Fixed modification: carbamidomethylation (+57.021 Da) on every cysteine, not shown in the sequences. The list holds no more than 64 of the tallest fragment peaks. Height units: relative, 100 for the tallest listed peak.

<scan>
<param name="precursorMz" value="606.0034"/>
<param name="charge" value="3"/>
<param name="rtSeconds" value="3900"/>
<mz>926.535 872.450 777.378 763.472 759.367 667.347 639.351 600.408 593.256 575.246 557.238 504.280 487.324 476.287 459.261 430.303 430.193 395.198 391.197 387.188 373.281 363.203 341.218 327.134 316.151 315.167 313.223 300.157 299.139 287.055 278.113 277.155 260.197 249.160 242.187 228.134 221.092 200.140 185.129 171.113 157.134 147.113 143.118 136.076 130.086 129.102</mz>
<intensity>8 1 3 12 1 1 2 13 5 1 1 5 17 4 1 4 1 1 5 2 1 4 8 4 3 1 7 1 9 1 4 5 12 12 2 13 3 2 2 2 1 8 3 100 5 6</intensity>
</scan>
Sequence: YGGLSDLALYYIGGIIK
Est. probability: 99%
Mods: none
Mass error: +3.6 ppm
Share of listed intensity explained: 91%
Fragment annotation: 147.113 -> y1 | 260.197 -> y2 | 373.281 -> y3 | 430.303 -> y4 | 487.324 -> y5 | 600.408 -> y6 | 763.472 -> y7 | 926.535 -> y8 | 221.092 -> b2 | 278.113 -> b3 | 391.197 -> b4 | 593.256 -> b6 | 777.378 -> b8 | 129.102 -> y1-18 | 130.086 -> y1-17 | 242.187 -> y2-18 | 575.246 -> b6-18 | 759.367 -> b8-18 | 872.450 -> b9-18 | 363.203 -> a4 | 143.118 -> GL-28 internal | 157.134 -> LA-28 internal | 171.113 -> GL internal | 185.129 -> LA internal | 228.134 -> GGL internal | 249.160 -> LY-28 internal | 277.155 -> LY internal | 299.139 -> YY-28 internal | 300.157 -> DLA internal | 315.167 -> GGLS internal | 316.151 -> LSD internal | 327.134 -> YY internal | 341.218 -> IGGI internal | 387.188 -> SDLA internal | 136.076 -> immonium Y

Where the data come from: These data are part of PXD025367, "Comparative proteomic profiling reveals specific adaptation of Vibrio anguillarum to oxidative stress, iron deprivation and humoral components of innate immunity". The material is from Vibrio anguillarum. Proteins were subjected to digestion with trypsin. Peptides were fragmented with HCD and the spectra were recorded on Q Exactive.